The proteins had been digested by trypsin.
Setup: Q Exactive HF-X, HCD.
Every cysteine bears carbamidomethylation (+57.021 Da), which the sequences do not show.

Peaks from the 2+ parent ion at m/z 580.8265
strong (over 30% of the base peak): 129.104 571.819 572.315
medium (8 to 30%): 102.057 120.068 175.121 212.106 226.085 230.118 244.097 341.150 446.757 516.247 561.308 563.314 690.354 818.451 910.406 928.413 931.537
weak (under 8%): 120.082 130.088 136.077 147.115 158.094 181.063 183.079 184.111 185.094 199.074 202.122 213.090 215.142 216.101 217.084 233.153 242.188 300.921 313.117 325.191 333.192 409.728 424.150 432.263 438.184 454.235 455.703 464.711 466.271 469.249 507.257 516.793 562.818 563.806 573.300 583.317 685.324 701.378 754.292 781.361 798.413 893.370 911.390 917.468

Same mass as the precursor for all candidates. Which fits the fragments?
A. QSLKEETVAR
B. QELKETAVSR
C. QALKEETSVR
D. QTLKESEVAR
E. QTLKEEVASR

Best fit: E
Matching b and y ions: 3 for A, 3 for B, 2 for C, 9 for D and 11 for E.

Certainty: 99%
Annotation: 572.315 p-NH3++ | 571.819 p-H2O++ | 690.354 y6 | 818.451 y7 | 931.537 y8 | 561.308 y5 | 102.057 imm(E) | 212.106 b2-H2O | 175.121 y1 | 230.118 b2 | 409.728 y7++ | 516.793 y9++ | 432.263 y4 | 215.142 int(TL) | 325.191 b3-H2O | 333.192 y3 | 583.317 b5-NH3 | 466.271 y8++ | 213.090 b2-NH3 | 202.122 a2 | 158.094 y1-NH3 | 242.188 int(LK)